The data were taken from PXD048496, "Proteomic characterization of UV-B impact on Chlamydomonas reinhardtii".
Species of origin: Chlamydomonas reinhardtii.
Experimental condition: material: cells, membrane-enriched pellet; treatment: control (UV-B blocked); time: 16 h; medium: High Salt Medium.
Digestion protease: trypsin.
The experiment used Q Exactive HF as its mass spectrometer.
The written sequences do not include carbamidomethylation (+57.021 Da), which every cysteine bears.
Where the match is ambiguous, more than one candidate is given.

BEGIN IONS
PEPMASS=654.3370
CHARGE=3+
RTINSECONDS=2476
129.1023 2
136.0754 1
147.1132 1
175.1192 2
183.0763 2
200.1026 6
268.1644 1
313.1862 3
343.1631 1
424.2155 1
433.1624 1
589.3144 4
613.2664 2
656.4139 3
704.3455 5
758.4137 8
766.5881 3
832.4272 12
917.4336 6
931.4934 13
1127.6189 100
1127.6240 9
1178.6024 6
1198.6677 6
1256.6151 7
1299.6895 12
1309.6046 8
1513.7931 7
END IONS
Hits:
#1 AQLAM[Oxidation]MTAPVVKDEWVR, probability 0.55
#2 AQLAMM[Oxidation]TAPVVKDEWVR, probability 0.40
The site of the modification is ambiguous.
Protein's organism: Chlamydomonas reinhardtii
Observed mass: 1959.989 Da
Annotated peaks (top candidate):
- 175.1192: y1
- 183.0763: b2-NH3
- 200.1026: b2
- 268.1644: internal APV
- 313.1862: b3
- 589.3144: y4
- 704.3455: y5
- 832.4272: y6
- 931.4934: y7
- 1127.6189: y9
- 1198.6677: y10
- 1299.6895: y11